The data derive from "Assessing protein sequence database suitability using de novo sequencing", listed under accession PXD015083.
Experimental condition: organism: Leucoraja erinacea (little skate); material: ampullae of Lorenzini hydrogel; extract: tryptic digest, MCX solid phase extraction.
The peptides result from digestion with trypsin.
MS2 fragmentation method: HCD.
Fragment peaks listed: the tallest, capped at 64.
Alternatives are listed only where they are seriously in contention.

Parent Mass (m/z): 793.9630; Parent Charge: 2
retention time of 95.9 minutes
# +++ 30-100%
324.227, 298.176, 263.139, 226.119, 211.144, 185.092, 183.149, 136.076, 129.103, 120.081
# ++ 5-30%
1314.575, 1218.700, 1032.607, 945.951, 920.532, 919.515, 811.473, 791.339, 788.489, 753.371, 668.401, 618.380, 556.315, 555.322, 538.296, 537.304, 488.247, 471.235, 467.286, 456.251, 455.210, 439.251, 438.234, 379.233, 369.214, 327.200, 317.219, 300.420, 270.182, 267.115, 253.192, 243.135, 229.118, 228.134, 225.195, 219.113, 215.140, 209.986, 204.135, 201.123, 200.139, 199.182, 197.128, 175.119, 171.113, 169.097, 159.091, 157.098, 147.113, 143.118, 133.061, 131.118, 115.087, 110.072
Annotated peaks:
- y1+ +K, 147.113
- y2+ +G, 204.135
- y3+ +L, 317.219
- y6+ +STI, 618.380
- y8+ +GL, 788.489
- y9+ +M, 919.515
- y10+ +I, 1032.607
- y12+ +SV, 1218.700
- b2+ +[+26.0157]-SA, 185.092
- b3+ +L, 298.176
- b4+ +A, 369.214
- b5+ +S, 456.251
- b6+ +V, 555.322
- b7+ +I, 668.401
- y1-H2O+, 129.103
- b5-H2O+, 438.234
- b6-H2O+, 537.304
- a2+, 157.098
- a3+, 270.182
Proposed peptides:
1. [+26.0157]-SALASVIMGLSTILGK (0.90)
Modifications: an acetaldehyde adduct on the N-terminus; Error: +0.1 ppm; Bonds covered: 11 of 15; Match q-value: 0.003; Observed mass: 1585.911 Da; Order taken from the database: S1-A2, G9-L10, S11-I13